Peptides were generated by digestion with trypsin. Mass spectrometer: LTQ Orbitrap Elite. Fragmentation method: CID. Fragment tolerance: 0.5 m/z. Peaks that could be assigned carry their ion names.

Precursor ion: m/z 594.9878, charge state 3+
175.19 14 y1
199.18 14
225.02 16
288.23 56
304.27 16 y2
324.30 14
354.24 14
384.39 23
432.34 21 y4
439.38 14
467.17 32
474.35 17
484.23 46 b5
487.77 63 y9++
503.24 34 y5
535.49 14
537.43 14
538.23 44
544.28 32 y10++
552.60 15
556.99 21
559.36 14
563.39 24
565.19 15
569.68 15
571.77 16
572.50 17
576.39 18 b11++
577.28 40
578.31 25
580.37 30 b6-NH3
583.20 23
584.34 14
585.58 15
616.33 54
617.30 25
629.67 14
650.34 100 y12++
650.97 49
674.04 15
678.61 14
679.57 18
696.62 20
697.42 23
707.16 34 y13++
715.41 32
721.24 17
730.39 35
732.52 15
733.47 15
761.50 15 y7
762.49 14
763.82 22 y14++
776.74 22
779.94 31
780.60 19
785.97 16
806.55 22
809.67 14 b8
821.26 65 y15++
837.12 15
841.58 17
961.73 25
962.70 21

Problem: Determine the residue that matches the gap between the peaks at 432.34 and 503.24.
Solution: The spacing of 70.90 matches alanine (A), whose residue mass is 71.04.

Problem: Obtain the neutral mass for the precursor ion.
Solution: 1781.942 Da; that is (m/z − 1.00728) times 3.

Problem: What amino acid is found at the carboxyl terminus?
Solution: The residue is arginine (R).

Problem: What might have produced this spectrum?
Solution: AANNLIVLGREEAGAER (confidence 0.99)

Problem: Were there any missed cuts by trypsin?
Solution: The sequence shows 1: after R10.

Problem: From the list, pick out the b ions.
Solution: b5, b8 and b11.

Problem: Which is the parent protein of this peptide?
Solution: Protein unc-45 homolog B (Unc45b, Q8CGY6), residues 158 to 174.